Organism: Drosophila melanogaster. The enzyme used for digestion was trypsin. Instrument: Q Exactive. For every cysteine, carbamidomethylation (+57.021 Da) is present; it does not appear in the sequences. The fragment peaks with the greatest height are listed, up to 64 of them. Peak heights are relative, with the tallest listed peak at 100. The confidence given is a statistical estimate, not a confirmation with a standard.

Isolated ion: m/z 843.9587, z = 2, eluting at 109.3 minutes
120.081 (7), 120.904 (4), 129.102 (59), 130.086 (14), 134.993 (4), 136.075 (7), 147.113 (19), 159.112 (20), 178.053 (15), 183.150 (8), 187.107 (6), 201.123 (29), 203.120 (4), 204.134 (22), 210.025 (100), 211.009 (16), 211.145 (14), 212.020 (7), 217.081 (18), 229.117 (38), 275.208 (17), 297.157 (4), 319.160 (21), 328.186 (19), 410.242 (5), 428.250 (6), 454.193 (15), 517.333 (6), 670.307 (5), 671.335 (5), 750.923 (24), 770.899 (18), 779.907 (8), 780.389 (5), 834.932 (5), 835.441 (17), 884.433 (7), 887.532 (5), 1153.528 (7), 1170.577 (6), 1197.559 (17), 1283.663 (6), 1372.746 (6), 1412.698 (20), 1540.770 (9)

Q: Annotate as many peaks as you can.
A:
147.11: y1 +K
275.21: y2 +K
517.33: y4 +LE
887.53: y7 +VRD
1372.75: y11
750.92: y12^2 +K
428.25: b4
671.34: b6 +NE
1170.58: b10
1283.66: b11 +L
1412.70: b12 +E
770.90: b13^2 +K
129.10: y1-18
130.09: y1-17
297.16: b3-18
410.24: b4-18
835.44: parent-17^2

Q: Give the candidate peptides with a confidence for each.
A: ADKLNEEVRDLEKK [0.99]

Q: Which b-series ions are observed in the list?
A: b4, b6, b10, b11, b12 and b13.